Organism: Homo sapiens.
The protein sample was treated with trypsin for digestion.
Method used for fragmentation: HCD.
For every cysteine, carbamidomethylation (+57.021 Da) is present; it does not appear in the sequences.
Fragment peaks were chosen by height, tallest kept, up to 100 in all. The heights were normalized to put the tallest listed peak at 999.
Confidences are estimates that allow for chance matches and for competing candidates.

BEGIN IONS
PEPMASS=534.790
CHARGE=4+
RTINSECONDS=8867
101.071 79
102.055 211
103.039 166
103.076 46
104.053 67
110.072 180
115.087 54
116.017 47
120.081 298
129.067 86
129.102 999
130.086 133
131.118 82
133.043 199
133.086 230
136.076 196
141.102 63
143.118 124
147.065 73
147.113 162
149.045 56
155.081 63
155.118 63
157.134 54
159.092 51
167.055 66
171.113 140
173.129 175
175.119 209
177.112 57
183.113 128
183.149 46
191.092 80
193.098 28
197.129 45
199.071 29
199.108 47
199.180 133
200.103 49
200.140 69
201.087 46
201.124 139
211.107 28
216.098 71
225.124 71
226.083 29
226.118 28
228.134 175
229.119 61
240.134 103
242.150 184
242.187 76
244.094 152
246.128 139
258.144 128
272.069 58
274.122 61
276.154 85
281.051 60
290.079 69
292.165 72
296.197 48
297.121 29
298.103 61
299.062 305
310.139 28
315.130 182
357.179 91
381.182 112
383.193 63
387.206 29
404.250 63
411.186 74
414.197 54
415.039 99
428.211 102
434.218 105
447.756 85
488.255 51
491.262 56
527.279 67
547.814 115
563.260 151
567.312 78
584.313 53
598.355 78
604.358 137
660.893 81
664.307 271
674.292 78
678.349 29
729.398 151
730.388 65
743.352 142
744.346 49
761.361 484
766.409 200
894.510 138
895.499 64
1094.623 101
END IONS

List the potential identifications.
INEAVECLLSLKAQYKEK (firm)

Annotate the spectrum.
imm Q at 101.07, imm E at 102.06, y1-H2O at 129.10, y1-NH3 at 130.09, imm C(cam) at 133.04, imm Y at 136.08, y1 at 147.11, a2 at 200.14, b2-NH3 at 211.11, b2 at 228.13, y2-H2O at 258.14, y2 at 276.15, internal NEA-H2O at 297.12, internal NEA at 315.13, b3 at 357.18, internal CLL at 387.21, y3 at 404.25, b4-NH3 at 411.19, internal NEAV at 414.20, b4 at 428.21, y7 2+ at 447.76, internal KAQY at 491.26, b5 at 527.28, y9 2+ at 547.81, y4 at 567.31, y10 2+ at 604.36, y11 2+ at 660.89, y5-NH3 at 678.35, y6 at 766.41, y7 at 894.51, y9 at 1094.62